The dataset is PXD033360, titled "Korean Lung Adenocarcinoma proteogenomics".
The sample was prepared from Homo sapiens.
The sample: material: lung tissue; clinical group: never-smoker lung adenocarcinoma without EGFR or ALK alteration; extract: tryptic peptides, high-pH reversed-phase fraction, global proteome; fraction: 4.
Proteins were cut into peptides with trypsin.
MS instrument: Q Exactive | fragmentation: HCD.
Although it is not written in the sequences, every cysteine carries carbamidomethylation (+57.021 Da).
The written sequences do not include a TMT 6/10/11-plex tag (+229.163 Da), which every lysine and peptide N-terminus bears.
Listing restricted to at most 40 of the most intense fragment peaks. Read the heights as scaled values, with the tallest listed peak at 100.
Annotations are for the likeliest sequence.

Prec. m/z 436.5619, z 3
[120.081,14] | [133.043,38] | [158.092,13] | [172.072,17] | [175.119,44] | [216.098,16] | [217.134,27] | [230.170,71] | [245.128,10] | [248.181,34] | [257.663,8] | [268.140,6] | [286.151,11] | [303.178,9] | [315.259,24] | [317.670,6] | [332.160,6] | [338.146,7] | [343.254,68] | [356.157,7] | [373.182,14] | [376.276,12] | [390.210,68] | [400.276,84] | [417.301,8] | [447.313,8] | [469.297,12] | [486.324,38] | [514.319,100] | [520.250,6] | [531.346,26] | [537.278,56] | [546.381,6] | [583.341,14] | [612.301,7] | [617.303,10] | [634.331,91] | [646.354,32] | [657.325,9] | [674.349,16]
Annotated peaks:
Imm-F 120.081
Imm-C(cam) 133.043
y1-NH3 158.092
internal GN 172.072
y1 175.119
internal SQ 216.098
internal PF-CO 217.134
cleaved tag 230.170
internal PF 245.128
y2-NH3 286.151
y2 303.178
a1 315.259
y5++ 317.670
internal PFS 332.160
b1 343.254
y3-NH3 373.182
y3 390.210
b2 400.276
a3 486.324
b3 514.319
y4-NH3 520.250
y4 537.278
y5-NH3 617.303
y5 634.331
a4 646.354
b4-NH3 657.325
b4 674.349
Best candidate: IGNCPFSQR (0.99)
Modifications: only the fixed ones
Calculated monoisotopic mass: 1306.6655 Da
Bond coverage: 8 of 8
Observed mass: 1306.664 Da
Order taken from the database: none